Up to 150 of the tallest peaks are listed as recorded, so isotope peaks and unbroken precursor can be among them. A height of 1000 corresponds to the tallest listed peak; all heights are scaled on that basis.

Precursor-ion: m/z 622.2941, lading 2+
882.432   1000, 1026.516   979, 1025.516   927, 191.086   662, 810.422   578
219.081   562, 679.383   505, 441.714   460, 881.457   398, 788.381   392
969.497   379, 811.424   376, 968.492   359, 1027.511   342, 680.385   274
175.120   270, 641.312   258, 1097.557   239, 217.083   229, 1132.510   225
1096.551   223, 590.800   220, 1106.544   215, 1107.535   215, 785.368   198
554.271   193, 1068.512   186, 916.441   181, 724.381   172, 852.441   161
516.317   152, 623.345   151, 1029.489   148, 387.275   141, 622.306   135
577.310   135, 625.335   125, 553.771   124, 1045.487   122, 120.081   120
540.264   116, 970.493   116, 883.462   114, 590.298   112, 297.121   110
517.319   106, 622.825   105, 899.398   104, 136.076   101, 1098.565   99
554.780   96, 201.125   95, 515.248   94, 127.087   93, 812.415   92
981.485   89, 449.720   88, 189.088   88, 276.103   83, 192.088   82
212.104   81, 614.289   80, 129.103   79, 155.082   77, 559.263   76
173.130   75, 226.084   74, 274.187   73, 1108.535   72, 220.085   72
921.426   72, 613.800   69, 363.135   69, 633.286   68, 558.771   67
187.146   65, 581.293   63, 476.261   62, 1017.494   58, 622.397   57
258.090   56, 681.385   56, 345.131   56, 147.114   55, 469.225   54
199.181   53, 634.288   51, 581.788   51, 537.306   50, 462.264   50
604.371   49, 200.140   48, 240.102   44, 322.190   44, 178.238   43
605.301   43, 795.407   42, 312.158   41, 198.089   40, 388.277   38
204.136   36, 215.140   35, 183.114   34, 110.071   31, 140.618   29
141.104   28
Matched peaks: 175.120 y1, 274.187 y2, 387.275 y3, 516.317 y4, 679.383 y5, 810.422 y6, 881.457 y7, 968.492 y8, 1025.516 y9, 1096.551 y10, 219.081 b2, 276.103 b3, 363.135 b4, 540.264 y10-NH3++, 155.082 b2-CH4SO, 212.104 b3-CH4SO, 258.090 b3-H2O, 191.086 a2, 590.298 parent-CH4SO++, 136.076 immonium Y, 192.088 a2 isotope, 220.085 b2 isotope, 388.277 y3 isotope, 517.319 y4 isotope, 680.385 y5 isotope, 681.385 y5 2nd isotope, 811.424 y6 isotope, 969.497 y8 isotope, 970.493 y8 2nd isotope, 1026.516 y9 isotope, 1027.511 y9 2nd isotope, 1097.557 y10 isotope, 1098.565 y10 2nd isotope
Assignment: M(ox)AGSAMYELVR
Posterior probability: 99%
Molecular formula: C52H86N14O17S2; Precursor mass error: -0.0 ppm; Matched intensity: 50%; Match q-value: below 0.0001; Source protein: V-type proton ATPase catalytic subunit A (vha-13, Q9XW92); Protein positions: 23-33

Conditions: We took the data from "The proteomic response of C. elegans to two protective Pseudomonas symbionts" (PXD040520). Sample from Caenorhabditis elegans. Experimental condition: material: whole body; genotype: wild type; treatment: Pseudomonas lurida MYb11; time: 12 h post L4 (young adult); medium: peptone-free medium plates. Digestion enzyme: trypsin. Recorded with HCD fragmentation (instrument: Orbitrap Fusion Lumos).